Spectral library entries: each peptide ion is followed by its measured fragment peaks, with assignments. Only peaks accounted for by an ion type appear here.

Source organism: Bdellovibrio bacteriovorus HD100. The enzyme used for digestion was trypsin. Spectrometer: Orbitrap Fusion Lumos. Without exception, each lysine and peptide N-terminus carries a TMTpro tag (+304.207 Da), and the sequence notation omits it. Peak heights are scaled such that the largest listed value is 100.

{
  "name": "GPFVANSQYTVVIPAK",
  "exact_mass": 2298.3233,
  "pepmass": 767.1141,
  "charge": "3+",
  "peaks": {"202.082": [2, "int. NS"],"216.098": [6, "int. SQ"],"247.107": [5, "int. YT-H2O"],"265.118": [2, "int. YT"],"273.119": [3, "int. ANS"],"305.215": [5, "whole tag"],"310.209": [9, "y3++"],"362.236": [7, "b1"],"451.320": [30, "y1"],"522.357": [16, "y2"],"578.363": [2, "a3"],"606.354": [24, "b3"],"619.409": [100, "y3"],"705.424": [43, "b4"],"732.494": [15, "y4"],"776.463": [29, "b5"],"831.563": [6, "y5"],"890.508": [16, "b6"],"959.530": [3, "b7-H2O"],"977.536": [10, "b7"],"1105.598": [7, "b8"],"1106.598": [9, "b8 13C"],"1351.694": [2, "b10-H2O"]}
}
Estimated probability: 99%

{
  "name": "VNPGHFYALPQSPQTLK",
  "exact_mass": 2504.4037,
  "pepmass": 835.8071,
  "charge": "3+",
  "peaks": {"110.071": [13, "imm(H)"],"226.118": [14, "int. PQ"],"283.142": [2, "int. FY-CO"],"295.139": [4, "int. PQS-H2O"],"305.213": [3, "whole tag"],"309.155": [2, "int. PQT-H2O"],"311.139": [3, "int. FY"],"313.150": [16, "int. PQS"],"327.166": [3, "int. PQT"],"382.176": [3, "int. FYA"],"404.282": [7, "b1"],"405.232": [90, "b5++"],"445.784": [9, "y5++"],"451.319": [35, "y1"],"478.766": [91, "b6++"],"518.325": [25, "b2"],"560.298": [73, "b7++"],"564.403": [18, "y2"],"595.816": [100, "b8++"],"601.855": [11, "y8++"],"652.359": [13, "b9++"],"665.450": [23, "y3"],"672.399": [40, "b4"],"764.913": [2, "b11++"],"776.484": [3, "y4-NH3"],"781.460": [4, "a5"],"793.508": [6, "y4"],"809.457": [17, "b5"],"890.561": [55, "y5"],"928.526": [3, "a6"],"956.525": [9, "b6"],"959.586": [2, "y6-H2O"],"977.593": [24, "y6"],"1088.624": [3, "y7-NH3"],"1105.647": [4, "y7"],"1119.589": [9, "b7"],"1162.629": [3, "a8"],"1184.691": [3, "y8-H2O"],"1190.626": [21, "b8"],"1202.704": [41, "y8"],"1303.710": [16, "b9"],"1315.789": [3, "y9"]}
}
Estimated probability: 99%

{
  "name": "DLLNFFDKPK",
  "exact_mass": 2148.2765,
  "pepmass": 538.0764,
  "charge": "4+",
  "peaks": {"120.080": [61, "imm(F)"],"274.690": [30, "y2++"],"305.214": [35, "whole tag"],"420.241": [42, "b1"],"451.319": [31, "y1"],"490.840": [34, "y3++"],"533.325": [100, "b2"],"548.375": [80, "y2"],"618.411": [7, "a3"],"621.887": [31, "y5++"],"646.408": [50, "b3"],"732.456": [7, "a4"],"752.444": [5, "y7++"],"760.451": [66, "b4"],"801.464": [4, "b8++"],"842.468": [3, "int. FFDK"],"879.522": [4, "a5"],"907.517": [11, "b5"]}
}
Estimated probability: 99%